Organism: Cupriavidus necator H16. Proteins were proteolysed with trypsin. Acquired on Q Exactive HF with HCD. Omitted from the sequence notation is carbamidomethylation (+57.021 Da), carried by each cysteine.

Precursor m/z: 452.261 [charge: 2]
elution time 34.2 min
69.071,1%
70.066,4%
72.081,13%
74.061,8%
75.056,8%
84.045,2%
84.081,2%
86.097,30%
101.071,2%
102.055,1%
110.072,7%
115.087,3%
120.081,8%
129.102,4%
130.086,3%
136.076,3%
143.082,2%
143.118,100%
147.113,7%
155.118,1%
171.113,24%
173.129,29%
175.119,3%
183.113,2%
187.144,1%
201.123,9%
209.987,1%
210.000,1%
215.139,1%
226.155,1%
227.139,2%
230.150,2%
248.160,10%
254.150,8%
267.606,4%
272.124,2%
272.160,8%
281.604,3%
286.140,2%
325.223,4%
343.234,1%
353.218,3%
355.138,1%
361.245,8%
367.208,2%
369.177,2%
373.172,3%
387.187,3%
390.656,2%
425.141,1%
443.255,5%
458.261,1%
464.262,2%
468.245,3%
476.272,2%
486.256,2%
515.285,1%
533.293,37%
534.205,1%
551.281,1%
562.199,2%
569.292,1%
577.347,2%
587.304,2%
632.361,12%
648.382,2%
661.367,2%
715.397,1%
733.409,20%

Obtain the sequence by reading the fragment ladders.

Precursor (2+) at m/z 452.261: neutral mass 902.507 Da.

y ions in order from the C-terminus, measured from water plus a proton (19.018):
y1 147.113: +128.095 = K
y2 248.160: +101.047 = T
y3 361.245: +113.085 = L/I
y4 476.272: +115.027 = D
y5 533.293: +57.021 = G
y6 632.361: +99.068 = V
y7 733.409: +101.048 = T
Last y ion to MH+: 170.11 = perhaps A + V, or G + L/I (order unknown)

We read the b series from the N-terminus, starting from a proton (1.007):
b2 171.113: +170.106 = perhaps A + V, or G + L/I (order unknown)
b3 272.160: +101.047 = T

The steps fix (170.106 Da)TVGDLTK, where a mass stands for residues that they leave open. Read L as L or I.

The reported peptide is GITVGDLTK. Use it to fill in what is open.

Gap 170.106 -> GI (170.106)
Total: 902.507 Da calculated, 902.507 Da from the precursor.

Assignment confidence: 99%
Interpreted peaks: {"V immonium": 72.081, "T immonium": 74.061, "K-NH3 immonium": 84.081, "L/I immonium": 86.097, "y1-H2O": 129.102, "y1-NH3": 130.086, "a2": 143.118, "y1": 147.113, "b2": 171.113, "int TV-CO": 173.129, "int TV-H2O": 183.113, "int IT-CO": 187.144, "int TV": 201.123, "int IT": 215.139, "y2-H2O": 230.150, "y2": 248.160, "b3-H2O": 254.150, "int VGD": 272.124, "b3": 272.160, "int GDL": 286.140, "y3-H2O": 343.234, "b4-H2O": 353.218, "y3": 361.245, "y7++": 367.208, "int TVGD": 373.172, "int GDLT": 387.187, "precursor-H2O++": 443.255, "y4-H2O": 458.261, "y4": 476.272, "y5-H2O": 515.285, "y5": 533.293, "y6": 632.361, "y7-H2O": 715.397, "y7": 733.409}
Probably mixed in: HDDGHFALAFAR, 3+, precursor 452.89. Ions: y1 175.119, b4 425.141, y4 464.262, b5 562.199, y5 577.347, y6 648.382